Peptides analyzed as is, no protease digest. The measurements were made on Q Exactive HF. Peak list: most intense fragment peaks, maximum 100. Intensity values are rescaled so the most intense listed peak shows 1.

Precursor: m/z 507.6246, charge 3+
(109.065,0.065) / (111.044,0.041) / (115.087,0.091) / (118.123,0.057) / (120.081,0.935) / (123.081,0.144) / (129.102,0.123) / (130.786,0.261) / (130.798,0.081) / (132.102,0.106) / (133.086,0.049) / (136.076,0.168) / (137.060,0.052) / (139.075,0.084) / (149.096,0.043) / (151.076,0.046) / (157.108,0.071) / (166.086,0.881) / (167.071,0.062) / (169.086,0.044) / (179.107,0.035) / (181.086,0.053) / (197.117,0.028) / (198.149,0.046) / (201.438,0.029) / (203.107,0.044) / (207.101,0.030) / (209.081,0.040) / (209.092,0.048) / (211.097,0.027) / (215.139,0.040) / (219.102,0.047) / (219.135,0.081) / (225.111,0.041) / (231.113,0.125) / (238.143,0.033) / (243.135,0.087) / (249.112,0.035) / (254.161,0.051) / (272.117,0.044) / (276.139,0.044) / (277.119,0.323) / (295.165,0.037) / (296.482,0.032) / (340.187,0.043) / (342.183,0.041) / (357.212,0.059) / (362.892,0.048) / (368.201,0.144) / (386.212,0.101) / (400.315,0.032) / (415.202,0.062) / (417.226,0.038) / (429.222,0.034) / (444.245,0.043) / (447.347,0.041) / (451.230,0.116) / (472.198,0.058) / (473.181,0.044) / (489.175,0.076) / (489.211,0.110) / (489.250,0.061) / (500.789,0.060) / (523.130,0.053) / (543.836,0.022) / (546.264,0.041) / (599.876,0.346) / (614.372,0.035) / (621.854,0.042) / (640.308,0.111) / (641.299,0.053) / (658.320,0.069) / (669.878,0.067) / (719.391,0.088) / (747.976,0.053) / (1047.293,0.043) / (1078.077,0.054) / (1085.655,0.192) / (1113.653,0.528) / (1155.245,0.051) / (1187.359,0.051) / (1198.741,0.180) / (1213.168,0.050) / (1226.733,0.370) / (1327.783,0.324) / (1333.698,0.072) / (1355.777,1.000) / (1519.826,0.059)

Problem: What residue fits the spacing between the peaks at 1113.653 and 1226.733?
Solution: It works out to 113.080, which fits leucine or isoleucine (L/I) (residue mass 113.084).

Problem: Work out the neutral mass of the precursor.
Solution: The m/z less the proton mass (1.00728), all multiplied by 3, is 1519.852 Da.

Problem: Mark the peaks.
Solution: 166.086 -> y1+ | 254.161 -> b2+ | 417.226 -> b3+ | 546.264 -> b4+ | 444.245 -> b7++ | 500.789 -> b8++ | 1113.653 -> b9+ | 1226.733 -> b10+ | 1355.777 -> b11+ | 277.119 -> y2-H2O+ | 669.878 -> b11-NH3++ | 1085.655 -> a9+ | 1198.741 -> a10+ | 1327.783 -> a11+ | 215.139 -> internal IE-CO | 243.135 -> internal IE | 120.081 -> immonium F | 136.076 -> immonium Y

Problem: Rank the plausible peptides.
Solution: RPYEKGRLIIEF [high, 99%]

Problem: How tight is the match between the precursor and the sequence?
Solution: The error is +0.6 ppm relative to the theoretical m/z of 507.6243.